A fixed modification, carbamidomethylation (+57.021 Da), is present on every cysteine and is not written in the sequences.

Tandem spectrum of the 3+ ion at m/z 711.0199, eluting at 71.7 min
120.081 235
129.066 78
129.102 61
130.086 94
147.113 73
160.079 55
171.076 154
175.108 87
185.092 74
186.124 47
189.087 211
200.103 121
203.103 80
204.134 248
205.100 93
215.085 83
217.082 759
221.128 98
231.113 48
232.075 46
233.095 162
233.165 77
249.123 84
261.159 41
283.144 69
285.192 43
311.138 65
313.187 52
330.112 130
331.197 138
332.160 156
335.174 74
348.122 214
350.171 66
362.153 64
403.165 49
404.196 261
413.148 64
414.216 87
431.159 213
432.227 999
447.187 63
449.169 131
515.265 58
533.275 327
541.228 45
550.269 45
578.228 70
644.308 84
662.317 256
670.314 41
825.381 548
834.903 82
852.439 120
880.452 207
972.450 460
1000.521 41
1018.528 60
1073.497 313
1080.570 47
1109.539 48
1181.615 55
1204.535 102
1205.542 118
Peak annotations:
ion	m/z
y1	147.113
y3	331.197
y6	670.314
y8	880.452
y10	1080.570
y11	1181.615
y16 2+	834.903
b2	203.103
b3	350.171
y1-H2O	129.102
y1-NH3	130.086
y3-H2O	313.187
b2-H2O	185.092
b3-H2O	332.160
a2	175.108
immonium F	120.081
Interpretation: TTFIACAGQTSLPLSHDPSK [good]
Mods: only the fixed ones
Calculated mass: 2130.0416 Da
Mass error: -1.7 ppm
Explained intensity: 17%
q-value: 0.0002
Protein: Mannose-6-phosphate isomerase (A0A0F7SFH5)
Position in protein: 175-194
Taxon: Phaffia rhodozyma
Order taken from the database: A5-Q9, S11-L12, P13-L14, S15-D17, P18-S19
Another precursor seems to contribute: TDMTFYETPMGK, 2+, precursor 710.81. Ions: y2 204.134, b2 217.082, y3 335.174, b3 348.122, y4 432.227, b4 449.169, y5 533.275, y6 662.317, y7 825.381, y8 972.450, y9 1073.497, y10 1204.535

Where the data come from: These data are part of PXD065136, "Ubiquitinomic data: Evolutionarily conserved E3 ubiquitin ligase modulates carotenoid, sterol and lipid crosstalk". The biological material was derived from Phaffia rhodozyma. The sample: strain: CBS 6938; genotype: wild type; material: cells; time: 12 h culture; extract: K-ε-GG ubiquitin remnant peptide enrichment. Digested with trypsin. Instrument: Q Exactive HF-X, HCD.